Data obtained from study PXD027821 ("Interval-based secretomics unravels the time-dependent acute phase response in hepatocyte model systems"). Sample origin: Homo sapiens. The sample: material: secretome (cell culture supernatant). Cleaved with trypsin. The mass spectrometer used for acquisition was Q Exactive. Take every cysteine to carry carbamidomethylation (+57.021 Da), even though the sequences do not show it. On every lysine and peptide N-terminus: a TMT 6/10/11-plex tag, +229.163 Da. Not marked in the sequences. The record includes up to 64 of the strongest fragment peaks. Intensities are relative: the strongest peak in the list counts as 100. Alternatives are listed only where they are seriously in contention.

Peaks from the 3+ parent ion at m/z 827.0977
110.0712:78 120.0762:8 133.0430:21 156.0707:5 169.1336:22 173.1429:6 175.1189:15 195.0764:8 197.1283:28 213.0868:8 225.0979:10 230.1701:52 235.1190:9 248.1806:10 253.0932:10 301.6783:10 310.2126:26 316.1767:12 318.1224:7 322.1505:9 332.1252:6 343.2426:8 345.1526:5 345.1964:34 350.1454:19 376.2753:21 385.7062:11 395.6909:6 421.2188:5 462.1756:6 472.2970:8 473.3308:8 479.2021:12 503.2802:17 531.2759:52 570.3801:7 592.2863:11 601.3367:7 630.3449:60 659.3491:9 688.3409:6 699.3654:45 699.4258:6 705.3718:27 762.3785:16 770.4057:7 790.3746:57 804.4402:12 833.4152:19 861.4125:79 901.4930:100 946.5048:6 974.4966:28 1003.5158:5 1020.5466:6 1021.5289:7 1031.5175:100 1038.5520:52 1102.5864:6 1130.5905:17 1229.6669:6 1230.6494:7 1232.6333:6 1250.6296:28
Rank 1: DWVCALGVVPDHPVLLSGCR
Estimated probability: 0.99
Also possible: none found
Elemental formula: C107[13C]4H176N29[15N]O30S2; Theoretical neutral mass: 2478.2715 Da; Error: -0.1 ppm; Backbone bonds with an ion: 16 of 19; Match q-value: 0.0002; Taxon: Homo sapiens; Residues whose order the peaks leave open: P10-D11, S17-C19
Peak annotations: 110.0712 is imm H, 133.0430 is imm C(cam), 169.1336 is int VP-28, 175.1189 is y_1, 197.1283 is int VP, 213.0868 is int PD, 225.0979 is int DH-28, 230.1701 is intact tag, 235.1190 is int HP, 253.0932 is int DH, 310.2126 is int PVL, 318.1224 is y_2-17, 345.1964 is b_1, 350.1454 is int PDH, 462.1756 is y_4-17, 479.2021 is y_4, 503.2802 is a_2, 531.2759 is b_2, 592.2863 is y_5, 630.3449 is b_3, 659.3491 is int PDHPVL, 688.3409 is y_6-17, 705.3718 is y_6, 762.3785 is a_4, 790.3746 is b_4, 804.4402 is y_7, 833.4152 is a_5, 861.4125 is b_5, 901.4930 is y_8, 946.5048 is a_6, 974.4966 is b_6, 1020.5466 is y_9-18, 1021.5289 is y_9-17, 1031.5175 is b_7, 1038.5520 is y_9, 1102.5864 is a_8, 1130.5905 is b_8, 1250.6296 is y_11